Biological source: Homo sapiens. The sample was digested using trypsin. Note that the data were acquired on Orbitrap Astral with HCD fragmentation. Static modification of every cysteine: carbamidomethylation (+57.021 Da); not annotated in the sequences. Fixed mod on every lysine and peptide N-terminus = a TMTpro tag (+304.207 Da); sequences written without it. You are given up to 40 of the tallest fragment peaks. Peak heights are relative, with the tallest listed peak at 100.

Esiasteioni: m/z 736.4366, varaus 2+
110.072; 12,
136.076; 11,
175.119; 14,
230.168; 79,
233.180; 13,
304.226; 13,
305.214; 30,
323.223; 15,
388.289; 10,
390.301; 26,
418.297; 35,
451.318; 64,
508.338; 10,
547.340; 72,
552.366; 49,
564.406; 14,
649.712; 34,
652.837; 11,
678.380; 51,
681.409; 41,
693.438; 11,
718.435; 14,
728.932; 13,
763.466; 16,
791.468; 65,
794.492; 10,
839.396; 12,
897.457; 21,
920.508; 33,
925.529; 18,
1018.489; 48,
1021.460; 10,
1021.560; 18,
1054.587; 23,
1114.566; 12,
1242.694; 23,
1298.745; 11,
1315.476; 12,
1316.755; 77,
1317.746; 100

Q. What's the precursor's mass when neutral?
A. 1470.859 Da, where the mass equals 2 times (m/z − 1.00728).

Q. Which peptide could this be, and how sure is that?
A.
#1 LEMIETK (99%)

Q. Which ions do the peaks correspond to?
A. 305.214 [tag ion]; 390.301 [a1]; 418.297 [b1]; 451.318 [y1]; 547.340 [b2]; 552.366 [y2]; 678.380 [b3]; 681.409 [y3]; 763.466 [a4]; 791.468 [b4]; 794.492 [y4]; 920.508 [b5]; 925.529 [y5]; 1021.560 [b6]; 1054.587 [y6]

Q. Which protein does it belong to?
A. Tudor domain-containing protein 15 (TDRD15, B5MCY1), residues 991 to 997; number of other genes with the same peptide: 1.